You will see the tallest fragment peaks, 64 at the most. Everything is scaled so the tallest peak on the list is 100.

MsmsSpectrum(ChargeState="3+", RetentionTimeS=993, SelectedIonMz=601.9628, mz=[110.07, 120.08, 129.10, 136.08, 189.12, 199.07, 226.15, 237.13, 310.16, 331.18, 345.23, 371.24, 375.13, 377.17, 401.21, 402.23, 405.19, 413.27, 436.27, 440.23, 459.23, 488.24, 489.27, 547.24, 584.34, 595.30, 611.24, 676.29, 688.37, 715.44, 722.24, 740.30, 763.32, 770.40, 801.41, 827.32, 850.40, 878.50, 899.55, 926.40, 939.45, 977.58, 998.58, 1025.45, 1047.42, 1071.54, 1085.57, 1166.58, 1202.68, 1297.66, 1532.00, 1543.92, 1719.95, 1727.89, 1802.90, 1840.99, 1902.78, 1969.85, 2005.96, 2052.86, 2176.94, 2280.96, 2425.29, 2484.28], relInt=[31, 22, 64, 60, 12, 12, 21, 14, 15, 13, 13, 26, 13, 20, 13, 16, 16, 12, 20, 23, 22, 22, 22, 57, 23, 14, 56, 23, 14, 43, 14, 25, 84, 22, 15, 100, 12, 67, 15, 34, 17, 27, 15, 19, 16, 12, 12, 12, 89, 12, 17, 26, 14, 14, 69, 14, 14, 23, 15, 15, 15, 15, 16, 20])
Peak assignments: 827.32 [y7], 878.50 [b8], 136.08 [immonium Y], 547.24 [y5-CH4SO], 611.24 [y5], 715.44 [b7], 926.40 [y8], 977.58 [b9], 676.29 [y6-CH4SO], 584.34 [b6-H2O], 377.17 [y3], 1025.45 [y9-CH4SO], 402.23 [b4], 413.27 [int(VISI)]
Shortlist:
1. KSSVISIYVSESM(ox)DRS | 90%
Molecular formula: C75H126N20O29S; Precursor error: -3.0 ppm; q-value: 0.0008; Source protein: Desmoglein-2 (DSG2, Q14126)

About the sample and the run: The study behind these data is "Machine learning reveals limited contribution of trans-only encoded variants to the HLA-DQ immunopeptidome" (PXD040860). Derived from Homo sapiens. Experimental condition: run type: fraction series; strain: IHW09052; material: HLA-homozygous B lymphoblastoid cells; medium: RPMI with 15% fetal bovine serum and sodium pyruvate; extract: HLA-DQ-bound peptides (SPVL3 antibody affinity eluate); fraction: RP-HPLC fraction 22. Measurement was carried out with no protease digestion. Note that the instrument was TripleTOF 5600.